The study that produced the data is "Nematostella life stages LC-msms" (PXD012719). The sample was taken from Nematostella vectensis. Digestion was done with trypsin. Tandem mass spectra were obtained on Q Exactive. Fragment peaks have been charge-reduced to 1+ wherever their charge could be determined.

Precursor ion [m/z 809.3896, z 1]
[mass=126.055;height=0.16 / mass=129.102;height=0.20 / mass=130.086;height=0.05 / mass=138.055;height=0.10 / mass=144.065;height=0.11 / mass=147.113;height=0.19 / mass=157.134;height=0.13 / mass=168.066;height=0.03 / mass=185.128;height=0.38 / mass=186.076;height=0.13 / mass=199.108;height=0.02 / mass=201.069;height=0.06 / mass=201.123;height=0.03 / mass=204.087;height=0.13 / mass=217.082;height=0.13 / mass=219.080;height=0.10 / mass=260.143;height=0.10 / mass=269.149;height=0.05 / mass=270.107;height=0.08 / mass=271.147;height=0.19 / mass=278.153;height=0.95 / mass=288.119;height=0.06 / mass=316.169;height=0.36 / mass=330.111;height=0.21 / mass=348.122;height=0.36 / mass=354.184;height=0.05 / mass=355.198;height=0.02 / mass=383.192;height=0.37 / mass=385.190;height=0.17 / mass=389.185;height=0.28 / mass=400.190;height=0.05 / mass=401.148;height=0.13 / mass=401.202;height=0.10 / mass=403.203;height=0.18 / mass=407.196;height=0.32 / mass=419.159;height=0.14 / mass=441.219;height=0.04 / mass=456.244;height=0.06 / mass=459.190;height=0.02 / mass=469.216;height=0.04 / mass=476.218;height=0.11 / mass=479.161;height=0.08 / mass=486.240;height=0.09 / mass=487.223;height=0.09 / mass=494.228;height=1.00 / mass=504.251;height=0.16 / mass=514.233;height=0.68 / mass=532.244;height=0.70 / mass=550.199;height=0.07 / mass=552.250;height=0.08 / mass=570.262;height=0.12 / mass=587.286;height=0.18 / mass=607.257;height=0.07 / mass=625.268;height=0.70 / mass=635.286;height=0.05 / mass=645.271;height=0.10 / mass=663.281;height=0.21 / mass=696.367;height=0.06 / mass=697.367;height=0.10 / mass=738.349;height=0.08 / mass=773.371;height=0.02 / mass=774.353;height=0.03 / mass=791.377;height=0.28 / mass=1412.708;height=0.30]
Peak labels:
147.113,y1 +K
278.153,y2 +M
407.196,y3 +E
494.228,y4 +S
625.268,y5 +M
738.349,y6 +L
185.128,b2 +AL
316.169,b3 +M
403.203,b4 +S
532.244,b5 +E
663.281,b6 +M
129.102,y1-H2O
260.143,y2-H2O
389.185,y3-H2O
476.218,y4-H2O
607.257,y5-H2O
385.190,b4-H2O
514.233,b5-H2O
645.271,b6-H2O
157.134,a2
504.251,a5
635.286,a6
791.377,parent-H2O
201.069,int(MS-H2O)
217.082,int(SE)
219.080,int(MS)
330.111,int(MSE-H2O)
348.122,int(MSE)
479.161,int(MSEM)
Proposed peptides:
  ALMSEMK 0.99
Explained intensity: 72%; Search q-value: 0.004; Order taken from the database: none